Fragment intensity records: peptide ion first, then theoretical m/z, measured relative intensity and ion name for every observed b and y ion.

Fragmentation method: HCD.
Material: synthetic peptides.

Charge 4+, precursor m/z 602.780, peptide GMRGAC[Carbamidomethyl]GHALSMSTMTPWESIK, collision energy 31
{147.113, 27} (y1)
{173.089, 6} (b3^2)
{260.197, 5} (y2)
{347.229, 8} (y3)
{380.205, 54} (y6^2)
{414.174, 16} (b8^2)
{430.729, 12} (y7^2)
{449.692, 30} (b9^2)
{473.229, 3} (b5)
{476.271, 22} (y4)
{506.234, 30} (b10^2)
{549.750, 40} (b11^2)
{550.572, 11} (b16^3)
{615.270, 16} (b12^2)
{658.786, 14} (b13^2)
{662.351, 23} (y5)
{690.281, 5} (b7)
{709.310, 22} (b14^2)
{759.404, 100} (y6)
{774.831, 8} (b15^2)
{860.451, 26} (y7)

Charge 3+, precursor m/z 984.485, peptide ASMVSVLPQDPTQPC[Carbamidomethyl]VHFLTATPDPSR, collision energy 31
{159.076, 2} (b2)
{175.119, 6} (y1)
{262.151, 1} (y2)
{286.145, 1} (y5^2)
{290.117, 11} (b3)
{359.204, 100} (y3)
{389.185, 11} (b4)
{476.217, 8} (b5)
{571.283, 25} (y5)
{575.286, 8} (b6)
{672.331, 11} (y6)
{688.370, 3} (b7)
{743.368, 7} (y7)
{799.393, 14} (y14^2)
{844.416, 11} (y8)
{863.422, 2} (y15^2)
{957.500, 9} (y9)
{962.473, 29} (y17^2)
{1019.986, 6} (y18^2)
{1084.016, 2} (y19^2)
{1104.568, 9} (y10)
{1132.542, 38} (y20^2)
{1189.084, 9} (y21^2)
{1191.085, 3} (b22^2)
{1239.611, 5} (b23^2)
{1241.627, 12} (y11)
{1282.134, 1} (y23^2)
{1340.696, 2} (y12)
{1597.779, 20} (y14)
{1923.938, 2} (y17)

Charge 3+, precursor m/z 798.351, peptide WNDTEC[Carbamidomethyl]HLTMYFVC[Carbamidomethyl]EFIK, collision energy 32
{147.113, 81} (y1)
{260.197, 50} (y2)
{301.130, 22} (b2)
{407.265, 38} (y3)
{536.308, 29} (y4)
{696.339, 87} (y5)
{794.389, 17} (y12^2)
{795.407, 94} (y6)
{942.475, 100} (y7)
{989.449, 17} (y15^2)
{1046.963, 27} (y16^2)
{1103.984, 26} (y17^2)
{1105.539, 74} (y8)
{1236.579, 49} (y9)
{1337.627, 72} (y10)
{1450.711, 38} (y11)

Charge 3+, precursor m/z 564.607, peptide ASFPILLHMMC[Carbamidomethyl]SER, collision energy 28
{159.076, 13} (b2)
{175.119, 4} (y1)
{304.162, 1} (y2)
{391.194, 1} (y3)
{475.686, 7} (y7^2)
{532.228, 5} (y8^2)
{551.224, 3} (y4)
{588.770, 16} (y9^2)
{645.312, 13} (y10^2)
{682.265, 6} (y5)
{693.838, 100} (y11^2)
{694.830, 29} (b12^2)
{767.372, 21} (y12^2)
{810.888, 8} (y13^2)
{813.305, 9} (y6)
{950.364, 13} (y7)
{1063.448, 6} (y8)
{1176.532, 3} (y9)

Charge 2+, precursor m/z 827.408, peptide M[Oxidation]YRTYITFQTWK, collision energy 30
{147.113, 74} (y1)
{333.192, 100} (y2)
{434.240, 79} (y3)
{562.298, 11} (y4)
{709.367, 14} (y5)
{731.318, 10} (b5)
{844.402, 54} (b6)
{945.450, 45} (b7)
{1092.518, 43} (b8)
{1220.577, 46} (b9)
{1321.625, 57} (b10)
{1507.704, 16} (b11)

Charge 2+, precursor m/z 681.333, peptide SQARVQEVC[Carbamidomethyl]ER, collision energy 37
{175.119, 100} (y1)
{216.098, 85} (b2)
{287.135, 28} (b3)
{304.162, 11} (y2)
{400.206, 11} (b7^2)
{443.236, 24} (b4)
{449.741, 7} (b8^2)
{464.192, 25} (y3)
{563.261, 53} (y4)
{573.788, 12} (y9^2)
{670.363, 13} (b6)
{692.303, 36} (y5)
{799.406, 91} (b7)
{820.362, 66} (y6)
{898.474, 45} (b8)
{919.430, 69} (y7)
{1058.505, 46} (b9)
{1187.547, 26} (b10)

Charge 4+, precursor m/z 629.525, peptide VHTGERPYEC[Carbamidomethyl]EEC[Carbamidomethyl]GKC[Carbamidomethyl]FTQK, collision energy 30
{147.113, 8} (y1)
{237.135, 49} (b2)
{275.171, 3} (y2)
{338.182, 6} (b3)
{342.163, 2} (y5^2)
{376.219, 2} (y3)
{434.721, 2} (y7^2)
{470.735, 1} (b8^2)
{514.736, 7} (y8^2)
{523.287, 2} (y4)
{535.257, 2} (b9^2)
{579.258, 4} (y9^2)
{615.272, 2} (b10^2)
{664.938, 4} (b16^3)
{679.793, 4} (b11^2)
{683.318, 10} (y5)
{723.794, 2} (y11^2)
{726.640, 16} (y17^3)
{744.315, 4} (b12^2)
{760.322, 100} (y18^3)
{806.009, 5} (y19^3)
{868.435, 4} (y7)
{918.373, 2} (y14^2)
{1028.465, 3} (y8)

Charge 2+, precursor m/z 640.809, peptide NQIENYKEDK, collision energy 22
{147.113, 12} (y1)
{243.109, 100} (b2)
{262.140, 34} (y2)
{356.193, 34} (b3)
{391.182, 11} (y3)
{485.235, 10} (b4)
{519.277, 8} (y4)
{519.759, 5} (y8^2)
{567.757, 3} (b9^2)
{583.788, 18} (y9^2)
{599.278, 3} (b5)
{682.341, 6} (y5)
{762.342, 8} (b6)
{796.384, 17} (y6)
{890.437, 4} (b7)
{925.426, 57} (y7)
{1019.479, 20} (b8)
{1038.510, 77} (y8)
{1134.506, 11} (b9)

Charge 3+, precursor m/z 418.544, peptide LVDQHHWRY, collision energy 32
{182.081, 28} (y1)
{213.160, 8} (b2)
{331.164, 16} (y4^2)
{338.182, 17} (y2)
{399.693, 41} (y5^2)
{463.723, 8} (y6^2)
{521.236, 67} (y7^2)
{524.262, 62} (y3)
{570.770, 47} (y8^2)
{661.320, 100} (y4)
{798.379, 35} (y5)
{926.438, 4} (y6)
{1041.465, 4} (y7)

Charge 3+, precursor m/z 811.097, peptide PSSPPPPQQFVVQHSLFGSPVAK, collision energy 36
{147.113, 28} (y1)
{185.092, 51} (b2)
{218.150, 66} (y2)
{272.124, 20} (b3)
{369.177, 9} (b4)
{414.271, 90} (y4)
{466.230, 6} (b5)
{501.303, 8} (y5)
{521.788, 9} (y10^2)
{558.325, 43} (y6)
{705.393, 46} (y7)
{818.477, 25} (y8)
{905.509, 50} (y9)
{935.005, 30} (y17^2)
{983.531, 100} (y18^2)
{1032.057, 44} (y19^2)
{1042.568, 30} (y10)
{1080.584, 6} (y20^2)
{1170.627, 9} (y11)
{1269.695, 8} (y12)
{1368.763, 7} (y13)
{1515.832, 7} (y14)

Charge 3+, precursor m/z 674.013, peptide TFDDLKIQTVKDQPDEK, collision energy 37
{147.113, 65} (y1)
{249.123, 50} (b2)
{276.155, 72} (y2)
{364.150, 20} (b3)
{391.182, 20} (y3)
{430.211, 4} (y7^2)
{479.177, 28} (b4)
{488.235, 100} (y4)
{592.261, 10} (b5)
{594.299, 5} (y10^2)
{616.294, 27} (y5)
{650.841, 7} (y11^2)
{714.888, 15} (y12^2)
{720.356, 7} (b6)
{731.321, 42} (y6)
{771.430, 14} (y13^2)
{815.428, 8} (b14^2)
{828.944, 6} (y14^2)
{833.440, 13} (b7)
{859.416, 57} (y7)
{886.457, 11} (y15^2)
{958.484, 19} (y8)
{961.499, 6} (b8)
{1059.532, 30} (y9)
{1187.590, 19} (y10)
{1300.674, 25} (y11)

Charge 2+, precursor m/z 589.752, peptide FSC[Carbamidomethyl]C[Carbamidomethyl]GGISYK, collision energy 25
{147.113, 10} (y1)
{235.108, 30} (b2)
{310.176, 11} (y2)
{392.687, 1} (y7^2)
{395.138, 7} (b3)
{397.208, 27} (y3)
{472.702, 100} (y8^2)
{510.292, 2} (y4)
{516.218, 33} (y9^2)
{555.169, 3} (b4)
{567.314, 8} (y5)
{624.335, 37} (y6)
{669.212, 1} (b6)
{782.296, 4} (b7)
{784.366, 61} (y7)
{869.328, 2} (b8)
{944.396, 69} (y8)
{1031.428, 42} (y9)